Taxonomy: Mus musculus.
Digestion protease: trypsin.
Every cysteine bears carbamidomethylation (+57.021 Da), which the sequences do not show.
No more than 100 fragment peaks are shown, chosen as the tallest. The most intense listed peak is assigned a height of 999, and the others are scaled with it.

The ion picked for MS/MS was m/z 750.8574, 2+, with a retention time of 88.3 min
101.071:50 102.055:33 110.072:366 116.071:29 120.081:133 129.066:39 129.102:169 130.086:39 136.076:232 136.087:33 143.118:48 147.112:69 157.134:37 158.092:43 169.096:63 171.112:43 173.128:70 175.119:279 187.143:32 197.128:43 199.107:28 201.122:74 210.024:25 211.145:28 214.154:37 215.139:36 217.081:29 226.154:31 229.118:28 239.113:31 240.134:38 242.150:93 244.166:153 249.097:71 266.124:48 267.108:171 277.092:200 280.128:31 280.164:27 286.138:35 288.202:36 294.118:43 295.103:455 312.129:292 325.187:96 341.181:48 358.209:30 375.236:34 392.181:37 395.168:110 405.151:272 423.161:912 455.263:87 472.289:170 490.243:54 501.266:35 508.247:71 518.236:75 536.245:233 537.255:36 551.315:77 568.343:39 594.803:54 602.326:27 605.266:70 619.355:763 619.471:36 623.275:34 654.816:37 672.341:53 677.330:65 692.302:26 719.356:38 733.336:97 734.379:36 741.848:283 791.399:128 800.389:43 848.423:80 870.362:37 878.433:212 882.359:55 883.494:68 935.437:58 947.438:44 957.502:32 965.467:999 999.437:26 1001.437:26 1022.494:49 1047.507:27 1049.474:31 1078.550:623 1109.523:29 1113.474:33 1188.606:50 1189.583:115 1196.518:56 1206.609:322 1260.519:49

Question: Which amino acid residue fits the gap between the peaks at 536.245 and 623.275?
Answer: They sit 87.030 apart, and that matches serine (S) (residue mass 87.032).

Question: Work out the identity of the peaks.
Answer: 175.12 is y1, 288.20 is y2, 375.24 is y3, 472.29 is y4, 619.36 is y5, 734.38 is y6, 791.40 is y7, 878.43 is y8, 965.47 is y9, 1078.55 is y10, 1206.61 is y11, 672.34 is y12++, 295.10 is b2, 423.16 is b3, 536.25 is b4, 623.28 is b5, 882.36 is b8, 158.09 is y1-NH3, 358.21 is y3-NH3, 455.26 is y4-NH3, 602.33 is y5-NH3, 1188.61 is y11-H2O, 1189.58 is y11-NH3, 594.80 is y11-H2O++, 277.09 is b2-H2O, 405.15 is b3-H2O, 518.24 is b4-H2O, 605.27 is b5-H2O, 692.30 is b6-H2O, 267.11 is a2, 395.17 is a3, 508.25 is a4, 741.85 is p-H2O++, 173.13 is IS-CO internal, 201.12 is IS internal, 214.15 is QI-CO internal, 242.15 is QI internal, 266.12 is HQ internal, 101.07 is imm Q, 102.06 is imm E, 110.07 is imm H, 120.08 is imm F

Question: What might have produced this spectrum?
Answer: {"[Formyl]-EHQISSGDFPSLR": "good, 85%"}

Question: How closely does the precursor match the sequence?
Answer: Error in ppm: -0.1 (calculated m/z 750.8575).

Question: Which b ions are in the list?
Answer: b2, b3, b4, b5 and b8.